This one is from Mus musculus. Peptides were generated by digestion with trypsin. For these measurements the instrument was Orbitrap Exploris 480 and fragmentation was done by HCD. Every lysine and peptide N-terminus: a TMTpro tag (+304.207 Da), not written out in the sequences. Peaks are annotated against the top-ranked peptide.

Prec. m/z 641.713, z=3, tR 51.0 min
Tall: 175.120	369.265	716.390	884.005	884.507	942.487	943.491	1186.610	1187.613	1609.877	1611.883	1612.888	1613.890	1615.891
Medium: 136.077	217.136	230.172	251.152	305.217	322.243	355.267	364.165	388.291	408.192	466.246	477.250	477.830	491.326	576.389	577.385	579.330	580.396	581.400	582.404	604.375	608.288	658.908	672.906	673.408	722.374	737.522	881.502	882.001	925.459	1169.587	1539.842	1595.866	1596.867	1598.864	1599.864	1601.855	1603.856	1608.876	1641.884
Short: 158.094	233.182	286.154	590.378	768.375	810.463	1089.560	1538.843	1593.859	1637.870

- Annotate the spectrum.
  136.077 = immonium Y | 158.094 = y1-NH3 | 175.120 = y1 | 286.154 = y2-NH3 | 305.217 = whole tag | 364.165 = int(PEH) | 369.265 = b1^2 | 466.246 = y3 | 477.250 = int(PEHL) | 491.326 = b3^2 | 579.330 = y4 | 604.375 = b5^2 | 608.288 = int(PFPEH) | 672.906 = b6^2 | 673.408 = b6^2 isotope | 716.390 = y5 | 737.522 = b1 | 768.375 = int(PEHLYQ) | 925.459 = y7-NH3 | 942.487 = y7 | 943.491 = y7 isotope | 1089.560 = y8 | 1169.587 = y9-NH3 | 1186.610 = y9

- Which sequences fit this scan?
  KPFPEHLYQR, confident, 99%